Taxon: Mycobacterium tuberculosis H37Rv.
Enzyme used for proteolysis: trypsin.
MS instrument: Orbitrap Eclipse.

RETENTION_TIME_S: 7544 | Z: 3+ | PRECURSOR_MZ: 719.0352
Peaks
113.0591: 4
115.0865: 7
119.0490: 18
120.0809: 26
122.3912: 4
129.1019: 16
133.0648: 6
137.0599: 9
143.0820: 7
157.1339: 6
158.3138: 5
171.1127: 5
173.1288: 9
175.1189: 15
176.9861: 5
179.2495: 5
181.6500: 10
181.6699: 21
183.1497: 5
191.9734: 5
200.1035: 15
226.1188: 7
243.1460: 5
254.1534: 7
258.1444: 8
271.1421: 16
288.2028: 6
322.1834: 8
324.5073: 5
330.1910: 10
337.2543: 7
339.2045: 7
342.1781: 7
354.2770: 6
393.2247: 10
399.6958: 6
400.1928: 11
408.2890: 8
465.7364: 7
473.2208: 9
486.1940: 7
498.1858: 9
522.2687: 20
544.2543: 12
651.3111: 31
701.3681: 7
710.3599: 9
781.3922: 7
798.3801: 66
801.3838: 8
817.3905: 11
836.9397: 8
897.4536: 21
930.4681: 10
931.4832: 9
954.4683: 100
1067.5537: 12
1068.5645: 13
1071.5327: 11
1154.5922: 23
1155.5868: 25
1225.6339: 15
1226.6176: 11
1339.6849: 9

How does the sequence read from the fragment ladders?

The precursor has m/z 719.0352 and charge 3+, which gives a neutral mass of 2154.084 Da.

y ions in order from the C-terminus, measured from water plus a proton (19.018):
y1 175.1189: +156.1011 = R
y2 322.1834: +147.0645 = F
y3 393.2247: +71.0413 = A
y4 522.2687: +129.0440 = E
y5 651.3111: +129.0424 = E
y6 798.3801: +147.0690 = F
y7 897.4536: +99.0735 = V
y8 954.4683: +57.0147 = G
y9 1067.5537: +113.0854 = L/I
y10 1154.5922: +87.0385 = S
y11 1225.6339: +71.0417 = A
From the last y ion to the intact peptide (MH+): 929.46 = residues not identified by this step

b ladder, starting at 1.007 for a proton, read from the N-terminus:
b2 143.0820: +142.0747 = a gap consistent with A + A
b3 200.1035: +57.0215 = G
b4 271.1421: +71.0386 = A
b5 342.1781: +71.0360 = A
b6 473.2208: +131.0427 = M
b7 544.2543: +71.0335 = A
b ion 817.3905: +273.1362 = residues not identified by this step
b ion 930.4681: +113.0776 = L/I

That gives <gap 142.0747>GAAMA<gap 273.1362>LASLGVFEEAFR; these steps do not settle the rest. L = Leu or Ile.

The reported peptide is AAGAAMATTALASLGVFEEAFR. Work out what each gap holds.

- AA: calculated 142.074, observed 142.0747
- TTA: calculated 273.132, observed 273.1362
Total: 2154.078 Da calculated, 2154.084 Da from the precursor.

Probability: 0.99
Identified fragments:
mz,ion
954.4683,y8
798.3801,y6
651.3111,y5
120.0809,immonium F
1155.5868,y10 13C
1154.5922,y10
897.4536,y7
522.2687,y4
271.1421,b4
175.1189,y1
1225.6339,y11
200.1035,b3
1068.5645,y9 13C
544.2543,b7
1067.5537,y9
817.3905,b10
930.4681,b11
393.2247,y3
473.2208,b6
322.1834,y2
258.1444,int SLG
342.1781,b5
115.0865,a2
143.0820,b2
399.6958,y6++
243.1460,a4
171.1127,int LG